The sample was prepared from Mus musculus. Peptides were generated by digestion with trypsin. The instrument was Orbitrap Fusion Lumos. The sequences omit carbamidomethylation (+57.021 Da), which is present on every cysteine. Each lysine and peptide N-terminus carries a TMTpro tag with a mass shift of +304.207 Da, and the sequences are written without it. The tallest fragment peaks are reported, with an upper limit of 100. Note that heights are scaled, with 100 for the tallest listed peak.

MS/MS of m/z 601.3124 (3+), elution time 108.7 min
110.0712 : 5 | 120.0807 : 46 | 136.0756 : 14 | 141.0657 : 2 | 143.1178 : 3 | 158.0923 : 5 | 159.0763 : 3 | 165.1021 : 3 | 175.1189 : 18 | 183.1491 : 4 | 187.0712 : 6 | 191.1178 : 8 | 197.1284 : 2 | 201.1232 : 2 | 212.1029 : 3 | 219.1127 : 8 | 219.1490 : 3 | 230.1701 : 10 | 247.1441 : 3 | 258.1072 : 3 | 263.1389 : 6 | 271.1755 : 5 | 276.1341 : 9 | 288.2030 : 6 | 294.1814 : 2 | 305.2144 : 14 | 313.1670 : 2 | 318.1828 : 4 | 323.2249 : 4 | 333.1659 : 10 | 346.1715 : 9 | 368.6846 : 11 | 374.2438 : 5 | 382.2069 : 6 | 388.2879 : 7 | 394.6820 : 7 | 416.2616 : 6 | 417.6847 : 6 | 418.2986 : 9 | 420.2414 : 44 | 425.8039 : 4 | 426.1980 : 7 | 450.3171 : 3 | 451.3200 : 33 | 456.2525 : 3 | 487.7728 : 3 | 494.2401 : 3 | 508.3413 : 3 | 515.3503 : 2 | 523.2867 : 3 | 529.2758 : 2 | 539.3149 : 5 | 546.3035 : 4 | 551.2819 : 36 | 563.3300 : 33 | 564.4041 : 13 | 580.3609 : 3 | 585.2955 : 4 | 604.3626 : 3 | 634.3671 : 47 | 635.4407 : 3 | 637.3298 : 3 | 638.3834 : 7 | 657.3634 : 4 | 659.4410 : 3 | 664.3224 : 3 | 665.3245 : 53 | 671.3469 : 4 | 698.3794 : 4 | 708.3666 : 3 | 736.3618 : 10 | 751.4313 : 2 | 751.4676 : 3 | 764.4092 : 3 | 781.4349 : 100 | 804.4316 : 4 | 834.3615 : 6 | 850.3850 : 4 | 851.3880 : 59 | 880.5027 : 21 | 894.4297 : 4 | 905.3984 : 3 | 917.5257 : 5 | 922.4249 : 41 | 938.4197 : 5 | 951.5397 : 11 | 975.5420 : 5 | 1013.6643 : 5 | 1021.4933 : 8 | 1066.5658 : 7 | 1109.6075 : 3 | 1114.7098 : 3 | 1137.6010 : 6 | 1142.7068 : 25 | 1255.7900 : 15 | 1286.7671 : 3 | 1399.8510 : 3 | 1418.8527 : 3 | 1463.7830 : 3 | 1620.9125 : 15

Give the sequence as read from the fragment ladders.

The 3+ precursor ion, m/z 601.3124, has neutral mass 1800.915 Da.

The y ladder begins at 19.018 (water plus a proton) and is read from the C-terminus:
y1 175.1189: +156.1011 = R
y2 288.2030: +113.0841 = L/I
y3 416.2616: +128.0586 = Q
y4 563.3300: +147.0684 = F
y5 634.3671: +71.0371 = A
y6 781.4349: +147.0678 = F
y7 880.5027: +99.0678 = V
y8 951.5397: +71.0370 = A
y9 1066.5658: +115.0261 = D
y10 1137.6010: +71.0352 = A
MH+ - last y ion: 664.32 = a stretch of undetermined residues

Start at 1.007 (a proton) and follow the b series from the N-terminus:
b1 420.2414: +419.2341 = D with the terminal +304.21
b2 551.2819: +131.0405 = M
b3 665.3245: +114.0426 = N
b4 736.3618: +71.0373 = A
b5 851.3880: +115.0262 = D
b6 922.4249: +71.0369 = A
b7 1021.4933: +99.0684 = V

The sequence assigned to this spectrum is DMNADAVFAFQLR, and its computed mass is 1800.915 Da. The mass differences alone cannot distinguish L from I.

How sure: 99%
Ion assignments: 120.0807 [F immonium]; 158.0923 [y1-17]; 159.0763 [internal-AD-28]; 175.1189 [y1]; 187.0712 [internal-AD]; 191.1178 [internal-FA-28]; 219.1127 [internal-FA]; 219.1490 [internal-VF-28]; 247.1441 [internal-VF]; 258.1072 [internal-ADA]; 271.1755 [y2-17]; 276.1341 [internal-FQ]; 288.2030 [y2]; 305.2144 [cleaved tag]; 318.1828 [internal-AVF]; 416.2616 [y3]; 420.2414 [b1]; 494.2401 [internal-FAFQ]; 523.2867 [a2]; 546.3035 [y4-17]; 551.2819 [b2]; 563.3300 [y4]; 634.3671 [y5]; 637.3298 [a3]; 665.3245 [b3]; 708.3666 [a4]; 736.3618 [b4]; 764.4092 [y6-17]; 781.4349 [y6]; 834.3615 [b5-17]; 851.3880 [b5]; 880.5027 [y7]; 894.4297 [a6]; 905.3984 [b6-17]; 922.4249 [b6]; 951.5397 [y8]; 1021.4933 [b7]; 1066.5658 [y9]; 1137.6010 [y10]